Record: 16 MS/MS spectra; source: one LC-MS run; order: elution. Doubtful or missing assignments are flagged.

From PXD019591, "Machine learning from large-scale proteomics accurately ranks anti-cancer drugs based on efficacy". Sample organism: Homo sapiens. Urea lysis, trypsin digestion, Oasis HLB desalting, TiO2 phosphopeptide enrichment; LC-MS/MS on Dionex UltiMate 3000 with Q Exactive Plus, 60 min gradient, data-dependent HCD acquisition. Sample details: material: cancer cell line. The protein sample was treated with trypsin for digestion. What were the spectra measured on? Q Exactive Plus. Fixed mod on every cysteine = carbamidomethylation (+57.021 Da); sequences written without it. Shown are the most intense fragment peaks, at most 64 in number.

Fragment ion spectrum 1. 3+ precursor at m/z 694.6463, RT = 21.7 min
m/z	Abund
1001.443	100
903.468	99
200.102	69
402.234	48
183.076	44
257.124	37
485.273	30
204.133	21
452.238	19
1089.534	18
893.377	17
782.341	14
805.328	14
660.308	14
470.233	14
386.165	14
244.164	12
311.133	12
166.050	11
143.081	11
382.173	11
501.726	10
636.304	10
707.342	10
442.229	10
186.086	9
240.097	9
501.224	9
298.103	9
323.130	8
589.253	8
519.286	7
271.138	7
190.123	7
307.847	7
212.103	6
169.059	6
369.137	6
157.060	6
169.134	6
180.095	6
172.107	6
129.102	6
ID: AAQQAASSSGQGQQAQT[Phospho]PTGK
Assignment confidence: good, 90%
Interpreted peaks: 129.102 (y1-H2O), 143.081 (b2), 204.133 (y2), 271.138 (b3), 382.173 (b4-NH3), 402.234 (y4), 470.233 (b5), 485.273 (y5-H3PO4), 782.341 (y7), 893.377 (y8-NH3)

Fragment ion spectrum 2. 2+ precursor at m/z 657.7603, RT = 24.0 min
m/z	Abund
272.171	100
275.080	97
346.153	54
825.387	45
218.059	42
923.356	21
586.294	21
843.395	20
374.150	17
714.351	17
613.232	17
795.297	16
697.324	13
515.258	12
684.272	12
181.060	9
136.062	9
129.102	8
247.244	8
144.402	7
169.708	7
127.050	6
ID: CGGVEQASSS[Phospho]PR
Assignment confidence: good, 95%
Interpreted peaks: 218.059 (b2), 272.171 (y2), 275.080 (b3), 346.153 (a4), 374.150 (b4), 515.258 (y5-H3PO4), 586.294 (y6-H3PO4), 613.232 (y5), 684.272 (y6), 714.351 (y7-H3PO4), 795.297 (y7-NH3), 843.395 (y8-H3PO4), 923.356 (y8-H2O)

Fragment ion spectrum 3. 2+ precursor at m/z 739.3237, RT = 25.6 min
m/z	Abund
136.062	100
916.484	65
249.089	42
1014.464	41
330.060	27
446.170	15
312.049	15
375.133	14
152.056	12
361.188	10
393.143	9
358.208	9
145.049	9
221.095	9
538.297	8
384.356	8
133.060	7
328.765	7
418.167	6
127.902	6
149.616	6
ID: M[Oxidation]TGSAPPPSPT[Phospho]PNK
Assignment confidence: tentative, 50%
Not ruled out: M[Oxidation]TGSAPPPS[Phospho]PTPNK, tentative, 40%
Positional isomers that this scan does not fully resolve.
Interpreted peaks for the first candidate: 221.095 (a2), 249.089 (b2), 358.208 (y3), 375.133 (b4-H2O), 393.143 (b4), 446.170 (b5-H2O), 538.297 (y5-H3PO4), 916.484 (y9-H3PO4), 1014.464 (y9)

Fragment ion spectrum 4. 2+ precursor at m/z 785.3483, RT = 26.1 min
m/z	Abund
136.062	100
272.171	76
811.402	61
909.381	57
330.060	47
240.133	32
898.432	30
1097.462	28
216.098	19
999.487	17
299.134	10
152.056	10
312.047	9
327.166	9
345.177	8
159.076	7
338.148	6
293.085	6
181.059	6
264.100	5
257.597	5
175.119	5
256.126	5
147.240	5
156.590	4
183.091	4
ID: ASVSQTSPQSASS[Phospho]PR
Assignment confidence: good, 85%
Not ruled out: ASVSQTSPQS[Phospho]ASSPR, speculative, 5%; ASVSQTSPQSAS[Phospho]SPR, speculative, 5%
Positional isomers that this scan does not fully resolve.
Interpreted peaks for the first candidate: 159.076 (b2), 175.119 (y1), 216.098 (int(SQ)), 240.133 (b3-H2O), 272.171 (y2), 327.166 (b4-H2O), 345.177 (b4), 811.402 (y8-H3PO4), 898.432 (y9-H3PO4), 909.381 (y8), 999.487 (y10-H3PO4), 1097.462 (y10)

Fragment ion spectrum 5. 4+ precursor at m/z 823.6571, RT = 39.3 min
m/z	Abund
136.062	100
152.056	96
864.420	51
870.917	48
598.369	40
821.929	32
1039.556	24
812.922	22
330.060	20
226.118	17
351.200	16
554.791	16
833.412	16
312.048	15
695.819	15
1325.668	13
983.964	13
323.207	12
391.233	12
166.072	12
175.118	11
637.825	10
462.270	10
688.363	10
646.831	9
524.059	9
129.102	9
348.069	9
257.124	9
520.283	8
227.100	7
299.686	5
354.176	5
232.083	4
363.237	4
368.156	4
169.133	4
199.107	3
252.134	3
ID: KYGGSVGSQPPPVAPEPGPVPSS[Phospho]PSQEPPTKR
Assignment confidence: good, 85%
Not ruled out: another sequence or form, speculative, 15%
Interpreted peaks: 175.118 (y1), 252.134 (int(PGP)), 299.686 (y5(2+)), 351.200 (int(PGPV)), 391.233 (int(PPPV)), 462.270 (int(PPPVA)), 520.283 (y9(2+)), 554.791 (y10-H3PO4(2+)), 598.369 (y5), 646.831 (y12-H3PO4(2+)), 695.819 (y12(2+)), 821.929 (y16-H3PO4(2+)), 864.420 (b9), 870.917 (y16(2+)), 983.964 (y18(2+)), 1039.556 (y9), 1325.668 (b14)

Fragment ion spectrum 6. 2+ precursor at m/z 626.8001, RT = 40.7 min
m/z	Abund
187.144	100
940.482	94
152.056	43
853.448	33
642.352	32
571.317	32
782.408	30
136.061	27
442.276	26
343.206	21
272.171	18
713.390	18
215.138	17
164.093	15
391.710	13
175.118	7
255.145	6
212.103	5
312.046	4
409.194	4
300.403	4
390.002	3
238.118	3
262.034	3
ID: TLSAS[Phospho]AAEVAPR
Assignment confidence: firm, 99%
Interpreted peaks: 175.118 (y1), 187.144 (a2), 215.138 (b2), 255.145 (y2-NH3), 272.171 (y2), 343.206 (y3), 391.710 (y8-H3PO4(2+)), 442.276 (y4), 571.317 (y5), 642.352 (y6), 713.390 (y7), 782.408 (y8-H3PO4), 853.448 (y9-H3PO4), 940.482 (y10-H3PO4)

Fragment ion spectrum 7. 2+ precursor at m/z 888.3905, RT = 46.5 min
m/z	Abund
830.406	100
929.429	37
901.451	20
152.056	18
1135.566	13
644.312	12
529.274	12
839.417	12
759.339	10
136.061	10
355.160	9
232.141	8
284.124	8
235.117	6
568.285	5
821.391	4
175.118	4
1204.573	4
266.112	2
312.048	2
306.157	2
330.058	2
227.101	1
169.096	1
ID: [Acetyl]-ATSATS[Phospho]PHAPGFPAEGR
Assignment confidence: tentative, 60%
Not ruled out: [Acetyl]-ATS[Phospho]ATSPHAPGFPAEGR, speculative, 20%; [Acetyl]-AT[Phospho]SATSPHAPGFPAEGR, speculative, 5%
Positional isomers that this scan does not fully resolve.
Interpreted peaks for the first candidate: 169.096 (int(AP)), 175.118 (y1), 232.141 (y2), 235.117 (int(PH)), 284.124 (b3-H2O), 306.157 (int(PHA)), 355.160 (b4-H2O), 529.274 (y5), 568.285 (y11(2+)), 830.406 (y8), 901.451 (y9), 1135.566 (y11), 1204.573 (y12-H3PO4)

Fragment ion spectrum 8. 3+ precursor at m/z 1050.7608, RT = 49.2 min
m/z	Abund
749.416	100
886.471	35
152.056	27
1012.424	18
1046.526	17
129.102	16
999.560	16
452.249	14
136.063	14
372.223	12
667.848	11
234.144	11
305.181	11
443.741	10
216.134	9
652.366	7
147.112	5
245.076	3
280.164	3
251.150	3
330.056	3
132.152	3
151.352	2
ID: KSGVSS[Phospho]DNEDDDDEEDGNYLHPSLFASK
Assignment confidence: tentative, 45%
Not ruled out: KSGVS[Phospho]SDNEDDDDEEDGNYLHPSLFASK, tentative, 40%; KS[Phospho]GVSSDNEDDDDEEDGNYLHPSLFASK, speculative, 5%
Positional isomers that this scan does not fully resolve.
Interpreted peaks for the first candidate: 129.102 (y1-H2O), 147.112 (y1), 216.134 (b2), 234.144 (y2), 245.076 (int(ED)), 251.150 (int(LH)), 305.181 (y3), 372.223 (b4), 443.741 (y8(2+)), 452.249 (y4), 652.366 (y6), 749.416 (y7), 886.471 (y8), 999.560 (y9)

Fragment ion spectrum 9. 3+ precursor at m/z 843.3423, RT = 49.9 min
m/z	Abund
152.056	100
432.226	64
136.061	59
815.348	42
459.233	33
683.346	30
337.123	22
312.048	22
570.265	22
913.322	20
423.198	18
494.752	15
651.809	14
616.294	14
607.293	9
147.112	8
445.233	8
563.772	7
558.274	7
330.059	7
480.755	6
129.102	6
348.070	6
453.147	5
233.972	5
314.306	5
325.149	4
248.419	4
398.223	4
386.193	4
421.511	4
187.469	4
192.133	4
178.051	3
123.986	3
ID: DGLHFLPHASSS[Phospho]AQSPCGS[Phospho]PGMK
Assignment confidence: tentative, 40%
Not ruled out: DGLHFLPHASS[Phospho]SAQSPCGS[Phospho]PGMK, speculative, 25%; DGLHFLPHAS[Phospho]SSAQSPCGS[Phospho]PGMK, speculative, 25%; DGLHFLPHASSSAQS[Phospho]PCGS[Phospho]PGMK, speculative, 10%
Positional isomers that this scan does not fully resolve.
Interpreted peaks for the first candidate: 129.102 (y1-H2O), 147.112 (y1), 423.198 (b4), 432.226 (y4), 459.233 (b8(2+)), 494.752 (b9(2+)), 558.274 (y6-H3PO4), 570.265 (b5), 616.294 (b12-H3PO4(2+)), 651.809 (b13-H3PO4(2+)), 683.346 (b6), 815.348 (y8-H3PO4), 913.322 (y8)

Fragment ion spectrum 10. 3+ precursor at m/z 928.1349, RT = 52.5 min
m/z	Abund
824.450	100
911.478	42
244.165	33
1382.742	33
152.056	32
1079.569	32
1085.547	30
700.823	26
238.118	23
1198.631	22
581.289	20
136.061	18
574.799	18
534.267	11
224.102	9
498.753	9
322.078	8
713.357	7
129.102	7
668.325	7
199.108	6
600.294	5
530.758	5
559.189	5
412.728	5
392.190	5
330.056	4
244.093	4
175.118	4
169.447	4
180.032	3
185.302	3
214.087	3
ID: KADTTTPTPTAILAPGS[Phospho]PASPPGSLEPK
Assignment confidence: good, 90%
Interpreted peaks: 129.102 (y1-H2O), 199.108 (int(TP)), 244.165 (y2), 322.078 (int(PGS[Phospho])), 412.728 (y8(2+)), 498.753 (b10-H2O(2+)), 534.267 (b11-H2O(2+)), 574.799 (y12-H3PO4(2+)), 581.289 (int(PPGSLE)), 600.294 (b6-H2O), 700.823 (y14(2+)), 824.450 (y8), 911.478 (y9), 1079.569 (y11), 1085.547 (b11), 1198.631 (b12), 1382.742 (b14)

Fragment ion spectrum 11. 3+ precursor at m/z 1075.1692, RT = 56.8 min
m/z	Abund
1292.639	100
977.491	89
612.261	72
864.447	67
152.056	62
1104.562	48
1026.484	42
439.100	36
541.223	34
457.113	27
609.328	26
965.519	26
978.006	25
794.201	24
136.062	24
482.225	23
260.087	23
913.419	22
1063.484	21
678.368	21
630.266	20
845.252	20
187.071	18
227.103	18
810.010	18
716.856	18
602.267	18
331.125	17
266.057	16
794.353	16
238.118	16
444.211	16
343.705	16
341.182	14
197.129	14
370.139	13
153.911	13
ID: EGLSGDALSSPSAPEPVVGT[Phospho]PDDKLDADYIK
Assignment confidence: good, 90%
Interpreted peaks: 187.071 (b2), 197.129 (int(PV)), 227.103 (int(PE)), 260.087 (int(SGD)), 331.125 (int(SGDA)), 444.211 (b5), 482.225 (int(PSAPE)), 541.223 (b6-H2O), 609.328 (y5), 612.261 (b7-H2O), 630.266 (b7), 716.856 (y13-H3PO4(2+)), 864.447 (y16-H3PO4(2+)), 913.419 (y16(2+)), 965.519 (y8), 977.491 (y18-H3PO4(2+)), 1026.484 (y18(2+)), 1292.639 (y11)

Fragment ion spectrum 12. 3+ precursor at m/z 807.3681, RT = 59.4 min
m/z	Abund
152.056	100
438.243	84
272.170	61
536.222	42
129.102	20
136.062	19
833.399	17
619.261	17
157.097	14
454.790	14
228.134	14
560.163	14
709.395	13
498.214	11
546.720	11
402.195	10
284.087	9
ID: GVASSPAISFGQQSTATLT[Phospho]PS[Phospho]PR
Assignment confidence: fair, 80%
Not ruled out: GVASSPAISFGQQSTAT[Phospho]LTPS[Phospho]PR, speculative, 5%; another sequence or form, speculative, 15%
Positional isomers that this scan does not fully resolve.
Interpreted peaks for the first candidate: 129.102 (a2), 157.097 (b2), 228.134 (b3), 272.170 (y2), 402.195 (b5), 438.243 (y4-H3PO4), 536.222 (y4), 619.261 (y5-H3PO4), 833.399 (y7-H3PO4)

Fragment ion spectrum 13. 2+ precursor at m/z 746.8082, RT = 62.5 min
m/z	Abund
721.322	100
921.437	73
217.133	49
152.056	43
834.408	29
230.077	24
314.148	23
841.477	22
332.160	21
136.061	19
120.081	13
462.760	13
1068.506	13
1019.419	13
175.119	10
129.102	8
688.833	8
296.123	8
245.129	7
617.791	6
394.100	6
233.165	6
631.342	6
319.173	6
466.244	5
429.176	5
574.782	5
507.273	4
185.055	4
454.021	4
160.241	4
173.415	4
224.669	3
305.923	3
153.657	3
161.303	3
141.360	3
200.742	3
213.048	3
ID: DNPFSLGES[Phospho]FGSR
Assignment confidence: firm, 99%
Interpreted peaks: 120.081 (F immonium), 175.119 (y1), 213.048 (b2-NH3), 230.077 (b2), 245.129 (y2-NH3), 314.148 (int(PFS-H2O)), 319.173 (y3), 332.160 (int(PFS)), 466.244 (y4), 721.322 (y7-H3PO4), 834.408 (y8-H3PO4), 921.437 (y9-H3PO4), 1019.419 (y9), 1068.506 (y10-H3PO4)

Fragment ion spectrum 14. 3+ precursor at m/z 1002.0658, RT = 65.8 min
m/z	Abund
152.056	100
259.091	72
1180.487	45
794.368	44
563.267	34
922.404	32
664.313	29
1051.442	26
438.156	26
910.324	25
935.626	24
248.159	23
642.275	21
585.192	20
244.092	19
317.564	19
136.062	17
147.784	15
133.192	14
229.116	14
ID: EQS[Phospho]ELDQDLDDVEEVEEEETGEETK
Assignment confidence: good, 90%
Interpreted peaks: 248.159 (y2), 563.267 (y5), 664.313 (y6), 910.324 (b7), 922.404 (y8), 1051.442 (y9), 1180.487 (y10)

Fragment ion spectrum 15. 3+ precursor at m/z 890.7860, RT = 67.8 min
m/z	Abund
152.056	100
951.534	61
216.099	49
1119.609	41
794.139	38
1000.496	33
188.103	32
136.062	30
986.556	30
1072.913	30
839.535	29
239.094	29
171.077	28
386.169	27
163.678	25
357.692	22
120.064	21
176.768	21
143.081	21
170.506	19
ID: NTSTVVS[Phospho]PSLLEKDPAFQMITIAK
Assignment confidence: tentative, 40%
Not ruled out: NTSTVVSPS[Phospho]LLEKDPAFQMITIAK, speculative, 10%; another sequence or form, tentative, 50%
Positional isomers that this scan does not fully resolve.
Interpreted peaks for the first candidate: 188.103 (a2), 216.099 (b2), 386.169 (b4-H2O), 951.534 (y8), 1119.609 (y10)

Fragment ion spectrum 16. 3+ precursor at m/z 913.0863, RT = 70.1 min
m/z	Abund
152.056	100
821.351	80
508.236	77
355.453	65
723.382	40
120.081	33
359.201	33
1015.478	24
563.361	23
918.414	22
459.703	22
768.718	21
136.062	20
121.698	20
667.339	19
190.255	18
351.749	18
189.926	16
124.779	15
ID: T[Phospho]PGVLLPGAGGAAGFGMTSPPPPTS[Phospho]PSR
Assignment confidence: speculative, 35%
Not ruled out: TPGVLLPGAGGAAGFGMTS[Phospho]PPPPTS[Phospho]PSR, speculative, 10%; TPGVLLPGAGGAAGFGMT[Phospho]SPPPPTS[Phospho]PSR, speculative, 5%; T[Phospho]PGVLLPGAGGAAGFGMTSPPPPT[Phospho]SPSR, speculative, 5%; another sequence or form, tentative, 45%
Positional isomers that this scan does not fully resolve.
Interpreted peaks for the first candidate: 120.081 (F immonium), 359.201 (y3), 459.703 (y8(2+)), 508.236 (y9(2+)), 563.361 (b6-H3PO4), 723.382 (y7-H3PO4), 821.351 (y7), 918.414 (y8), 1015.478 (y9)